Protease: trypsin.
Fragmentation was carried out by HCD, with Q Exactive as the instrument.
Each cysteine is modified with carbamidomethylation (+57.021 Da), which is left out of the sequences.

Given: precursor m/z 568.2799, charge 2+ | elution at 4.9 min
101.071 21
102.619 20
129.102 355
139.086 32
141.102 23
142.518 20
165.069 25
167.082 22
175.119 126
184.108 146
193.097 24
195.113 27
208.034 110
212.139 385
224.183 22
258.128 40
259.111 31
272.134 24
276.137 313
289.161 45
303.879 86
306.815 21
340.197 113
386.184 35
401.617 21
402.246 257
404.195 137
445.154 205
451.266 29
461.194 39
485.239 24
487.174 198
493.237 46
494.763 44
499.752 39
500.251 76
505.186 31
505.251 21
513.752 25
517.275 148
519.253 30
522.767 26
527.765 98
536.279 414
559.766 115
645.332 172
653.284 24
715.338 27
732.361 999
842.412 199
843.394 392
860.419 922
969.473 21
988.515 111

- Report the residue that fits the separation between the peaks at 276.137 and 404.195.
  Difference 128.058, in line with glutamine (Q) (residue mass 128.059).

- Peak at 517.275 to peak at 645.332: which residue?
  The spacing of 128.057 matches glutamine (Q), whose residue mass is 128.059.

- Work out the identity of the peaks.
  y1: 175.119
y2: 289.161
y3: 402.246
y4: 517.275
y5: 645.332
y6: 732.361
y7: 860.419
y8: 988.515
y8^2+: 494.763
b2: 276.137
b3: 404.195
y2-NH3: 272.134
y4-NH3: 500.251
y6-NH3: 715.338
y7-H2O: 842.412
y7-NH3: 843.394
b2-CH4SO: 212.139
b2-H2O: 258.128
b2-NH3: 259.111
b3-CH4SO: 340.197
b3-H2O: 386.184
precursor-CH4SO^2+: 536.279
precursor-NH3^2+: 559.766
immonium Q: 101.071

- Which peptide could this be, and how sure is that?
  {"M(ox)KQSQDLNR": "99%"}

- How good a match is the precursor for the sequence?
  From the calculated m/z, 568.2799, an error of +0.1 ppm follows.